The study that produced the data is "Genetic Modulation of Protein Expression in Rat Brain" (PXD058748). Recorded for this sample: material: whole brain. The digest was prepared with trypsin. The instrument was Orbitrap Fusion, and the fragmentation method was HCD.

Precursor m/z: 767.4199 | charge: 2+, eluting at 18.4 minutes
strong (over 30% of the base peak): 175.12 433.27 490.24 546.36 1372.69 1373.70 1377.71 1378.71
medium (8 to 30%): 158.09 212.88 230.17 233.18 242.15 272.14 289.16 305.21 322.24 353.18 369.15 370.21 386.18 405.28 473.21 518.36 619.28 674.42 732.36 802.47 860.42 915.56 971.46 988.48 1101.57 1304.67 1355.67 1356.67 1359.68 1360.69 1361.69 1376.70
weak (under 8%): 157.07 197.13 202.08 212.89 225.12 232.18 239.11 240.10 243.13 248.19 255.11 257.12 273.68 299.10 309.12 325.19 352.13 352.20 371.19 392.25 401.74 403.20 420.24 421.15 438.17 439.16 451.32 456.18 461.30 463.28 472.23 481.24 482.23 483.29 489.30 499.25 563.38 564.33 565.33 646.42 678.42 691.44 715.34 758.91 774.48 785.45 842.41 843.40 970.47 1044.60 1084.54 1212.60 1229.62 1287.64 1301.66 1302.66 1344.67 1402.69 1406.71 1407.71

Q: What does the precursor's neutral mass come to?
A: (m/z − 1.00728) × 2 = 1532.825 Da.

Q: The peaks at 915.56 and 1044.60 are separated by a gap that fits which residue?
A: The gap amounts to 129.04; the matching residue is glutamate (E) at residue mass 129.04.

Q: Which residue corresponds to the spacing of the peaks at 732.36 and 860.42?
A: The observed gap, 128.06, agrees with the residue mass of glutamine (Q), 128.06.

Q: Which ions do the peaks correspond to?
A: 175.12 -> y1; 289.16 -> y2; 403.20 -> y3; 490.24 -> y4; 619.28 -> y5; 732.36 -> y6; 860.42 -> y7; 988.48 -> y8; 1101.57 -> y9; 433.27 -> b1; 546.36 -> b2; 674.42 -> b3; 802.47 -> b4; 915.56 -> b5; 1044.60 -> b6; 158.09 -> y1-NH3; 272.14 -> y2-NH3; 386.18 -> y3-NH3; 472.23 -> y4-H2O; 473.21 -> y4-NH3; 715.34 -> y6-NH3; 842.41 -> y7-H2O; 843.40 -> y7-NH3; 970.47 -> y8-H2O; 971.46 -> y8-NH3; 1084.54 -> y9-NH3; 785.45 -> b4-NH3; 405.28 -> a1; 518.36 -> a2; 646.42 -> a3; 774.48 -> a4; 758.91 -> p-NH3++; 202.08 -> internal SN; 225.12 -> internal LE-H2O; 242.15 -> internal IQ; 243.13 -> internal LE; 257.12 -> internal QQ; 353.18 -> internal QLE-H2O; 370.21 -> internal IQQ; 371.19 -> internal QLE; 483.29 -> internal IQQL; 499.25 -> internal QQLE; 305.21 -> tag ion

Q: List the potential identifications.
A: (tmtpro)-QIQQLESNNR
Probability: 0.99

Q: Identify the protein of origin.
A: Rho-associated protein kinase 2 (Rock2, Q62868), residues 591 to 600.

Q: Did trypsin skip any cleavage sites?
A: No site was missed.

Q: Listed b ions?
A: b1, b2, b3, b4, b5 and b6.

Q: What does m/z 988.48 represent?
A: Peak m/z 988.48 -> y8: the last 8 residues (QQLESNNR), charge 1+.